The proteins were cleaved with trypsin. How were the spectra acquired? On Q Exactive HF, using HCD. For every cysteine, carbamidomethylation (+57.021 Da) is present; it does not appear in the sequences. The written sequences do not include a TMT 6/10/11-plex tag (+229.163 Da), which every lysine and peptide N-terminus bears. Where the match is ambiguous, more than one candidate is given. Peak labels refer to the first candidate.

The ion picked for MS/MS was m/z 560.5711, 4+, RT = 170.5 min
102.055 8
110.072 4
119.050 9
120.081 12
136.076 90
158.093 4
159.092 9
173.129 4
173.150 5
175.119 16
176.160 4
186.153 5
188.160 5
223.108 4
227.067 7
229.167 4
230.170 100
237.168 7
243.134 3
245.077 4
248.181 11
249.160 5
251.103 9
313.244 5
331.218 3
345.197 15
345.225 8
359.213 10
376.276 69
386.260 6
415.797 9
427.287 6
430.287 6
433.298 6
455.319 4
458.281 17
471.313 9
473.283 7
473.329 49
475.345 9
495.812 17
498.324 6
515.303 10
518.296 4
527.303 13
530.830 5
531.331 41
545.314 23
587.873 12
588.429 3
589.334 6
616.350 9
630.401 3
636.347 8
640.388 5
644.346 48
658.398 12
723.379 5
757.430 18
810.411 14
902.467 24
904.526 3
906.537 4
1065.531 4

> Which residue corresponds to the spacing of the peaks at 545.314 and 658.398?
The distance between the peaks is 113.084, which fits the residue mass of leucine or isoleucine (L/I), 113.084.

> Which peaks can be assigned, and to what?
  230.170 intact tag
  136.076 Y immonium
  376.276 y1
  473.329 y2
  531.331 y5^2+
  902.467 b6
  545.314 b3
  458.281 b2
  495.812 y4^2+
  345.197 b1
  527.303 b3-18
  658.398 b4
  587.873 y6^2+
  415.797 y3^2+
  102.055 E immonium
  227.067 internal ED-18
  237.168 y2^2+
  430.287 a2
  589.334 internal ACK
  640.388 b4-18
  455.319 y2-18
  245.077 internal ED
  518.296 internal CK
  1065.531 b7
  243.134 internal LE
  630.401 a4

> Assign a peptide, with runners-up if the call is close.
DISLEDYIACKPK [99%]
Probably mixed in: EVGELISSYQGLR, charge 3, m/z 560.64; its peaks: y1 175.119, y3 345.225, y4 473.283, b3 515.303, y5 636.347, b4 644.346, y6 723.379, b5 757.430, y7 810.411